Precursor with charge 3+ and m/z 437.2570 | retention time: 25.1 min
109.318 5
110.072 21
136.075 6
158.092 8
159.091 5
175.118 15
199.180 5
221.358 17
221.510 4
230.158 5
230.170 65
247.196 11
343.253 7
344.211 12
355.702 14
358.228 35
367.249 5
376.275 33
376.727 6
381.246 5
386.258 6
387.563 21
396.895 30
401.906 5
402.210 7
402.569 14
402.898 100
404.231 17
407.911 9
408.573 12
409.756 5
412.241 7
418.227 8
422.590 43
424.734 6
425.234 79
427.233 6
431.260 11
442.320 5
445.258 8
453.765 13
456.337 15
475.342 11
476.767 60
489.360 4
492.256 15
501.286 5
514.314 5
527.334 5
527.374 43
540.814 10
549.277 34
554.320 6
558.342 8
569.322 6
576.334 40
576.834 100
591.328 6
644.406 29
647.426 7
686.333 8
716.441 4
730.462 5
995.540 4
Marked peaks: immonium H = 110.07, immonium Y = 136.08, y1-NH3 = 158.09, y1 = 175.12, intact tag = 230.17, b1 = 343.25, b5^2+ = 381.25, b6^2+ = 409.76, b2 = 456.34, y4 = 492.26, b3 = 527.37, y5 = 549.28, y6 = 686.33
Peptide call: [+229.1629]-LLAPHGPYGR
Chance of being right: 0.99
Could also be: nothing close
Chemical formula: C58[13C]4H97N16[15N]O14; Theoretical neutral mass: 1308.7505 Da; Backbone bonds with an ion: 7 of 9; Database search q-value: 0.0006; Order not shown by the fragments: P7-G9

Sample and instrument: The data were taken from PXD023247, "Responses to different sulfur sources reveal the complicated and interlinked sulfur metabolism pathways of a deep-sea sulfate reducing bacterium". The sample analysed here came from Oceanidesulfovibrio marinus. Recorded for this sample: run type: fraction series; strain: CS1; material: cells. The proteins underwent trypsin digestion. For these measurements the instrument was Q Exactive Plus and fragmentation was done by HCD.